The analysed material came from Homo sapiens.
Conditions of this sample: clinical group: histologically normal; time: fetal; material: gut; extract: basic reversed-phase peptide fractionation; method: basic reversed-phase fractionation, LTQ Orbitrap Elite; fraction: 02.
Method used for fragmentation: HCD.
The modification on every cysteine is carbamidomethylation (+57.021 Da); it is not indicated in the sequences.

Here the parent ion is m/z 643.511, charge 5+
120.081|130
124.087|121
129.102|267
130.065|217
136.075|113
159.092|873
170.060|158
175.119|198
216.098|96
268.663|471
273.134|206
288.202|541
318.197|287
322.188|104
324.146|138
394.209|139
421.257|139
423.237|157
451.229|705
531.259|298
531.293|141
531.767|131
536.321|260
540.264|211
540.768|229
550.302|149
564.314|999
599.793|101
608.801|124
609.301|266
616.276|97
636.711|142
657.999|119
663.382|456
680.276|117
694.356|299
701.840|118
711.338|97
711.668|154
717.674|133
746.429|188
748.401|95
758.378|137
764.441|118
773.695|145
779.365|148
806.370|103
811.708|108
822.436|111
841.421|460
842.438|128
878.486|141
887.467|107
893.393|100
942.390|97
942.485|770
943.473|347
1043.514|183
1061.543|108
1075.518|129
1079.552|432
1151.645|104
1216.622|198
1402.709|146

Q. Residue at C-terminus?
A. It is arginine (R).

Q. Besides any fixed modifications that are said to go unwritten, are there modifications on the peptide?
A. Yes: oxidation on M12.

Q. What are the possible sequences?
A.
1. IEHGIITNWDDM[Oxidation]EKIWHHTFYNELR | almost certain

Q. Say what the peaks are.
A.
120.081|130 imm F
124.087|121 n/a
129.102|267 n/a
130.065|217 n/a
136.075|113 imm Y
159.092|873 imm W
170.060|158 n/a
175.119|198 y1
216.098|96 int TN
268.663|471 n/a
273.134|206 n/a
288.202|541 y2
318.197|287 n/a
322.188|104 n/a
324.146|138 int WH
394.209|139 n/a
421.257|139 int HGII
423.237|157 n/a
451.229|705 n/a
531.259|298 y8-H2O++
531.293|141 y4
531.767|131 y8-NH3++
536.321|260 n/a
540.264|211 y8++
540.768|229 y8++ 13C
550.302|149 b5
564.314|999 n/a
599.793|101 y9-H2O++
608.801|124 y9++
609.301|266 n/a
616.276|97 n/a
636.711|142 n/a
657.999|119 n/a
663.382|456 b6
680.276|117 n/a
694.356|299 y5
701.840|118 y10++
711.338|97 n/a
711.668|154 n/a
717.674|133 n/a
746.429|188 b7-H2O
748.401|95 n/a
758.378|137 y11++
764.441|118 b7
773.695|145 n/a
779.365|148 y17+++
806.370|103 n/a
811.708|108 n/a
822.436|111 y12++
841.421|460 y6
842.438|128 n/a
878.486|141 b8
887.467|107 n/a
893.393|100 n/a
942.390|97 n/a
942.485|770 y7
943.473|347 n/a
1043.514|183 n/a
1061.543|108 y8-H2O
1075.518|129 y16++
1079.552|432 y8
1151.645|104 n/a
1216.622|198 n/a
1402.709|146 n/a

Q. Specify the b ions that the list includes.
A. b5, b6, b7 and b8.